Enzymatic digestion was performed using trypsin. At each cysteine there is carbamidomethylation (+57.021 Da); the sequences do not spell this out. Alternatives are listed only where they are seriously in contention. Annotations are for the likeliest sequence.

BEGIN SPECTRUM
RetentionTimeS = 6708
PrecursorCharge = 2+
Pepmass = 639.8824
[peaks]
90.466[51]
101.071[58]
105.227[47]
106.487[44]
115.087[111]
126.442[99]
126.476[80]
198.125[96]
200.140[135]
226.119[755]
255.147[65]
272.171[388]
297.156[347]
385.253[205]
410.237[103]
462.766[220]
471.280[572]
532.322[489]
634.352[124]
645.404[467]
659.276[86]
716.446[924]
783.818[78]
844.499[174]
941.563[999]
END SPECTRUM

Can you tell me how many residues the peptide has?
It contains 11 residues.

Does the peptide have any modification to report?
Affirmative: cyclisation to pyroglutamate on the N-terminus.

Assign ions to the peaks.
272.171 [y2] | 385.253 [y3] | 532.322 [y4] | 645.404 [y5] | 716.446 [y6] | 844.499 [y7] | 941.563 [y8] | 471.280 [y8²⁺] | 634.352 [b6] | 255.147 [y2-NH3] | 462.766 [y8-NH3²⁺] | 198.125 [int. PQ-CO] | 226.119 [int. PQ] | 297.156 [int. PQA] | 410.237 [int. LPQA] | 101.071 [immonium Q]

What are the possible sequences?
(-17.03)-QILPQALFLPR
Estimated probability: 0.99
Close rivals: none

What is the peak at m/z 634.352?
You are looking at b6 at m/z 634.352, which corresponds to the first 6 residues (QILPQA), charge 1+.

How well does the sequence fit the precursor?
Theoretical m/z 639.8821; mass error +0.5 ppm.